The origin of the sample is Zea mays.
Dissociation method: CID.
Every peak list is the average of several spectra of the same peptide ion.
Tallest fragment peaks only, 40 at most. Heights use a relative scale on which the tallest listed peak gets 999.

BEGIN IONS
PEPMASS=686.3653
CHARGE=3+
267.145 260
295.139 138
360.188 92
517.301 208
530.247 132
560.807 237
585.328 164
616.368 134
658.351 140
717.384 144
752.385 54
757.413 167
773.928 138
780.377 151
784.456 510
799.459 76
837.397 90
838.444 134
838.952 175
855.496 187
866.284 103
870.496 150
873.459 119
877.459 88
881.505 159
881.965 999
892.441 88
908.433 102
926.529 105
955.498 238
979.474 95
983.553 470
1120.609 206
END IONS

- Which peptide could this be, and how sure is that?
  * FFSELEALHGAAPAVASLAR - 99%

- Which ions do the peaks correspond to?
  {"a2": 267.145, "b2": 295.139, "y5": 517.301, "y12^2+": 560.807, "y6": 616.368, "y15^2+": 717.384, "y16^2+": 773.928, "y8": 784.456, "y17^2+": 838.444, "y17^2+ iso1": 838.952, "y9": 855.496, "y18-NH3^2+": 873.459, "y18^2+": 881.965, "y10": 926.529, "y19^2+": 955.498, "y11": 983.553, "y12": 1120.609}